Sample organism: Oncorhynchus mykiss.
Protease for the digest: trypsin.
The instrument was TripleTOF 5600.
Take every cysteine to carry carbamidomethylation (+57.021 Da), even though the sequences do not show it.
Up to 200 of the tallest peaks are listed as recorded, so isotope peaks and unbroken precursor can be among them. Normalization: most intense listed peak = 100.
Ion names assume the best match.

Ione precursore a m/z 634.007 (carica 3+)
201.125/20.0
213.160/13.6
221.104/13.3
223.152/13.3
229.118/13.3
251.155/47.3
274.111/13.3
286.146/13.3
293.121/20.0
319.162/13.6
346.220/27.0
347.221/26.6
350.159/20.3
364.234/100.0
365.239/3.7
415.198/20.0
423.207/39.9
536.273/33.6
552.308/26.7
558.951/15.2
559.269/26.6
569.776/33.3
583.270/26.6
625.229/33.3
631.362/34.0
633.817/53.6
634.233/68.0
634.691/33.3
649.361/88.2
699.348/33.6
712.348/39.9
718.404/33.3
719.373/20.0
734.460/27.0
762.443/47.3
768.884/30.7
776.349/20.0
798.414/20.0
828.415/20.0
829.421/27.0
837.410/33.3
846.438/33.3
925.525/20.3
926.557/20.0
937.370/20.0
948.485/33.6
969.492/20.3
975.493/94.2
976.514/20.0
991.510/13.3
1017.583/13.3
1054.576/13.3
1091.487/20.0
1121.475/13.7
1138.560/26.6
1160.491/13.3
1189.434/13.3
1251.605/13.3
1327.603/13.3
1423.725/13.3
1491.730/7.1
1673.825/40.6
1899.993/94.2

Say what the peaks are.
631.362 (y5); 846.438 (y7); 975.493 (y8); 1138.560 (y9); 569.776 (y9(2+)); 712.348 (y12(2+)); 768.884 (y13(2+)); 1673.825 (y14); 837.410 (y14(2+)); 364.234 (b3); 649.361 (b6); 762.443 (b7); 925.525 (b8); 1054.576 (b9); 829.421 (y7-NH3); 828.415 (y14-H2O(2+)); 346.220 (b3-H2O); 734.460 (a7); 1899.993 (parent); 201.125 (internal TV); 229.118 (internal DI); 365.239 (b3 iso1)

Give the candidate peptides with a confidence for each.
LLHIGDIYEQSHFTVK (prob. 99%)

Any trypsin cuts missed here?
It has none.

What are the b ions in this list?
b3, b6, b7, b8 and b9.